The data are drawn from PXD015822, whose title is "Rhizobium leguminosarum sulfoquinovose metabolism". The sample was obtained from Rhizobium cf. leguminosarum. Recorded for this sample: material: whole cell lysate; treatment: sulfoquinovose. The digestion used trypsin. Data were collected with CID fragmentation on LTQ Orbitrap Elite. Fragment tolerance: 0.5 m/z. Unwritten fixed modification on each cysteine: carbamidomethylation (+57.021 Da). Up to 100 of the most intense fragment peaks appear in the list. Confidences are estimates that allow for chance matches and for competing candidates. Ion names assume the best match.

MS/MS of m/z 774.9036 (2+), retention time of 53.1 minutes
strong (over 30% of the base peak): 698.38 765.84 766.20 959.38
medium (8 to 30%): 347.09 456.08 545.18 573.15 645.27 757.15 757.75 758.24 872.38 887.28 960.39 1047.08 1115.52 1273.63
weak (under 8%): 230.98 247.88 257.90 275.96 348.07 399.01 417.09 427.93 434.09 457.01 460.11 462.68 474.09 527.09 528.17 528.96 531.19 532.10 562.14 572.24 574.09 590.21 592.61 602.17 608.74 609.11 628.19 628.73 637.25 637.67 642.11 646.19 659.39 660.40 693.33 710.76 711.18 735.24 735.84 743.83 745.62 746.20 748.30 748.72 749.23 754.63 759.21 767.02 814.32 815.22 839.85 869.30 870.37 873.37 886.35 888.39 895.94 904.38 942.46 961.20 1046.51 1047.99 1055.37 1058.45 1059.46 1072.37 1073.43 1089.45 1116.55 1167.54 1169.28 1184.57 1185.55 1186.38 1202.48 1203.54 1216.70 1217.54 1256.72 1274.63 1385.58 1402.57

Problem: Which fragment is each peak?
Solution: 347.09 = y3; 460.11 = y4; 531.19 = y5; 645.27 = y6; 872.38 = y8; 959.38 = y9; 1058.45 = y10; 1115.52 = y11; 1216.70 = y12; 608.74 = y12²⁺; 1273.63 = y13; 710.76 = y14²⁺; 434.09 = b4; 590.21 = b6; 904.38 = b9; 1089.45 = b11; 1202.48 = b12; 1402.57 = b14; 942.46 = y9-NH3; 417.09 = b4-NH3; 474.09 = b5-NH3; 572.24 = b6-H2O; 573.15 = b6-NH3; 887.28 = b9-NH3; 1072.37 = b11-NH3; 1184.57 = b12-H2O; 1185.55 = b12-NH3; 765.84 = precursor-H2O²⁺; 574.09 = b6-NH3+i; 646.19 = y6+i; 873.37 = y8+i; 888.39 = b9-NH3+i; 960.39 = y9+i; 1073.43 = b11-NH3+i; 1116.55 = y11+i; 1186.38 = b12-NH3+i; 1203.54 = b12+i; 1217.54 = y12+i; 1274.63 = y13+i

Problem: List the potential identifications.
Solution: QFGTGVSNINAIAEK (confidence 0.99)

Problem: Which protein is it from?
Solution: ABC transporter substrate-binding protein (A4U53_28070, A0A179BIV3, Rhizobium leguminosarum), residues 52 to 66 (not unique: other genes encoding it, 20).

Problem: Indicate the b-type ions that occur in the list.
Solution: b4, b6, b9, b11, b12 and b14.

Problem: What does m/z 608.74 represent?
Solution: The signal at m/z 608.74 corresponds to y12²⁺, namely the last 12 residues (TGVSNINAIAEK), charge 2+.

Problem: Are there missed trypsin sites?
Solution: The peptide contains none.